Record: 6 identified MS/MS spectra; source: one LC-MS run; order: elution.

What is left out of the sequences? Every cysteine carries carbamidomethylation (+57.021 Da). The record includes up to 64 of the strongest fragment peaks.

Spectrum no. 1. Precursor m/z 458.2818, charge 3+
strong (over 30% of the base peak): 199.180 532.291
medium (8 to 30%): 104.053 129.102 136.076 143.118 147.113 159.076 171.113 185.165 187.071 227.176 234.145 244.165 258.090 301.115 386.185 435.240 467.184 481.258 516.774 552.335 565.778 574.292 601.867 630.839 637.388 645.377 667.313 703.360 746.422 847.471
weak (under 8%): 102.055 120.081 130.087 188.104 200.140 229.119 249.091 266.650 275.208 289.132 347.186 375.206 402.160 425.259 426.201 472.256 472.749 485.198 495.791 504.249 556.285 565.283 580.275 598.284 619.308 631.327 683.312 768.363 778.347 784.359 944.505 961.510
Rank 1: VAVIKRPVEFSK
Confidence: 99%
Other contenders: none close
Annotation:
  147.113 y_1
  234.145 y_2
  495.791 y_8^2
  552.335 y_9^2
  601.867 y_10^2
  637.388 y_11^2
  425.259 y_11^3
  171.113 b_2
  129.102 y_1-18
  130.087 y_1-17
  143.118 a_2
  102.055 imm(E)
  120.081 imm(F)
Apparently also in the isolation window: LIDANTTIPCKK, charge 3, m/z 458.59; its peaks: b_2 227.176, y_2 275.208, y_3 435.240, y_4 532.291, y_5 645.377, y_6 746.422, y_7 847.471, y_8 961.510

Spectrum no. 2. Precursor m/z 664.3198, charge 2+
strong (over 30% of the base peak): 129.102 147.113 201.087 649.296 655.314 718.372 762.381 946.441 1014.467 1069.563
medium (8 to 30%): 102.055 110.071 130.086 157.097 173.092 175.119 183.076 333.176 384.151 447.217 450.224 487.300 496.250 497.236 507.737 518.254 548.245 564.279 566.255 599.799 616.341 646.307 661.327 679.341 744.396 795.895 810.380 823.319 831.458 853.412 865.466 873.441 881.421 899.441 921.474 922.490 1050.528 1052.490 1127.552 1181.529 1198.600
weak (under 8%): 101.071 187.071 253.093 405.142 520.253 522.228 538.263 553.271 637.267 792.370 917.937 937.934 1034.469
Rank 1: EAIDHLMANGEK
Confidence: 99%
Other contenders: none close
Annotation:
  147.113 y_1
  333.176 y_3
  447.217 y_4
  518.254 y_5
  649.296 y_6
  762.381 y_7
  899.441 y_8
  450.224 y_8^2
  1014.467 y_9
  507.737 y_9^2
  1127.552 y_10
  564.279 y_10^2
  1198.600 y_11
  599.799 y_11^2
  201.087 b_2
  566.255 b_5
  679.341 b_6
  810.380 b_7
  881.421 b_8
  1052.490 b_10
  1181.529 b_11
  129.102 y_1-18
  130.086 y_1-17
  183.076 b_2-18
  548.245 b_5-18
  661.327 b_6-18
  792.370 b_7-18
  1034.469 b_10-18
  102.055 a_1
  173.092 a_2
  538.263 a_5
  655.314 precursor-18^2
  187.071 internal-GE
  253.093 internal-DH
  110.071 imm(H)
Apparently also in the isolation window: VGEDGPTHEPVEQEAQIR, charge 3, m/z 664.32; its peaks: b_2 157.097, y_1 175.119, y_4 487.300, y_5 616.341, y_6 744.396, y_7 873.441, y_9 1069.563

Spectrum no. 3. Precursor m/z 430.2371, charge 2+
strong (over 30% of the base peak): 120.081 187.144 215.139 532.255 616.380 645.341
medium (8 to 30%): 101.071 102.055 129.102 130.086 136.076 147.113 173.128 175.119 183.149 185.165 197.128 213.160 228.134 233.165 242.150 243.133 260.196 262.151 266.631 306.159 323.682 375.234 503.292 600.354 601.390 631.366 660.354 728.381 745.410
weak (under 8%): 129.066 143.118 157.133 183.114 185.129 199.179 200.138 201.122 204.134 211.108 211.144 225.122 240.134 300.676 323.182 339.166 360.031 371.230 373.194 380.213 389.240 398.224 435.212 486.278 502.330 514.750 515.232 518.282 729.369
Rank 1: TIIPEMR
Confidence: 90%
Other contenders: none close
Annotation:
  175.119 y_1
  306.159 y_2
  532.255 y_4
  266.631 y_4^2
  645.341 y_5
  215.139 b_2
  515.232 y_4-17
  197.128 b_2-18
  187.144 a_2
  183.149 internal-IP-28
  211.144 internal-IP
  102.055 imm(E)

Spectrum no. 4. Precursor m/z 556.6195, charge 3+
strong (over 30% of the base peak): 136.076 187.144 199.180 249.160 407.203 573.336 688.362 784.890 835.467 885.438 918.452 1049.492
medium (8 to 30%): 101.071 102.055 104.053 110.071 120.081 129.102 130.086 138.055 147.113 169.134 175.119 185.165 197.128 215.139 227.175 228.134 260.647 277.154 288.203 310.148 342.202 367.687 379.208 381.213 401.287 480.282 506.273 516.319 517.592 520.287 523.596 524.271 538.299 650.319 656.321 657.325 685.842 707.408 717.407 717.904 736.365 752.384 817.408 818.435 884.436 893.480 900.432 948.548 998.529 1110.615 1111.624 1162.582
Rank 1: VPTAHIMTEDGDLIR
Confidence: 99%
Other contenders: none close
Annotation:
  175.119 y_1
  288.203 y_2
  401.287 y_3
  516.319 y_4
  573.336 y_5
  688.362 y_6
  817.408 y_7
  918.452 y_8
  1049.492 y_9
  1162.582 y_10
  650.319 y_11^2
  685.842 y_12^2
  736.365 y_13^2
  784.890 y_14^2
  523.596 y_14^3
  197.128 b_2
  506.273 b_5
  169.134 a_2
  342.202 internal-DLI
  407.203 internal-PTAH
  520.287 internal-PTAHI
  102.055 imm(E)
  104.053 imm(M)
  110.071 imm(H)
Apparently also in the isolation window: YLQNLVAYK, charge 2, m/z 556.31; its peaks: y_1 147.113, b_2 277.154, y_3 381.213, y_4 480.282, y_6 707.408, y_7 835.467, y_8 948.548

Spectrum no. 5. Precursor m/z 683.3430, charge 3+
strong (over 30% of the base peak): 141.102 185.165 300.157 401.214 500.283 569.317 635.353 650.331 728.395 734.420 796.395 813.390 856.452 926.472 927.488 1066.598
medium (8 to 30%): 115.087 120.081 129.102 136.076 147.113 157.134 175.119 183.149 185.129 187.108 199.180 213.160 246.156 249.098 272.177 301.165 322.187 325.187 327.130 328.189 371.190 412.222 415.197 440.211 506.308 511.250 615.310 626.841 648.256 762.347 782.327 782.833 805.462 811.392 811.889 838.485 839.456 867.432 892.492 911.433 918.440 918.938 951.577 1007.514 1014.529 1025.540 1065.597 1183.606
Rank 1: AASSHTGAIASSDSAVEALFR
Confidence: 99%
Other contenders: none close
Annotation:
  175.119 y_1
  322.187 y_2
  506.308 y_4
  635.353 y_5
  734.420 y_6
  805.462 y_7
  892.492 y_8
  1007.514 y_9
  796.395 b_9
  867.432 b_10
  115.087 a_2
  120.081 imm(F)

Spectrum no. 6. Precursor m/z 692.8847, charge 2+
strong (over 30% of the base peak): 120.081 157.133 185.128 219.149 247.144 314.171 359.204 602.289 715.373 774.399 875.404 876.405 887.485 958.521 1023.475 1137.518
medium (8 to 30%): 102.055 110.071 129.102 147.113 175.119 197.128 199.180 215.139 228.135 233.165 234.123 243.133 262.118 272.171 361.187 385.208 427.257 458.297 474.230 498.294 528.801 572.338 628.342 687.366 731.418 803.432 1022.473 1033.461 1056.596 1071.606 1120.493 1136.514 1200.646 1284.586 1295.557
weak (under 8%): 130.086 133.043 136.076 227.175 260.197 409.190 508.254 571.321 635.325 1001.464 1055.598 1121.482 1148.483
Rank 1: ALEIALSDNPTIK
Confidence: 99%
Other contenders: none close
Annotation:
  147.113 y_1
  260.197 y_2
  458.297 y_4
  572.338 y_5
  687.366 y_6
  774.399 y_7
  887.485 y_8
  958.521 y_9
  1071.606 y_10
  1200.646 y_11
  185.128 b_2
  314.171 b_3
  427.257 b_4
  498.294 b_5
  129.102 y_1-18
  130.086 y_1-17
  157.133 a_2
  102.055 imm(E)
Apparently also in the isolation window: VFNFCIQDSPR, charge 2, m/z 691.83; its peaks: y_1 175.119, b_2 247.144, y_2 272.171, y_3 359.204, b_3 361.187, y_4 474.230, b_4 508.254, y_5 602.289, y_6 715.373, y_7 875.404, y_8 1022.473, y_9 1136.514

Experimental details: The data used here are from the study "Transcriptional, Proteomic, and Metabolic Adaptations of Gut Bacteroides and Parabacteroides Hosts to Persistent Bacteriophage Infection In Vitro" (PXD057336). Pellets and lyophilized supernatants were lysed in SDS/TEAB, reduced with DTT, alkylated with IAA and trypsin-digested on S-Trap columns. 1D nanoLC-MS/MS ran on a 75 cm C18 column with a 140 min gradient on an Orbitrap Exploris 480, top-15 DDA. The peptides result from digestion with trypsin. These are HCD spectra acquired on Orbitrap Exploris 480.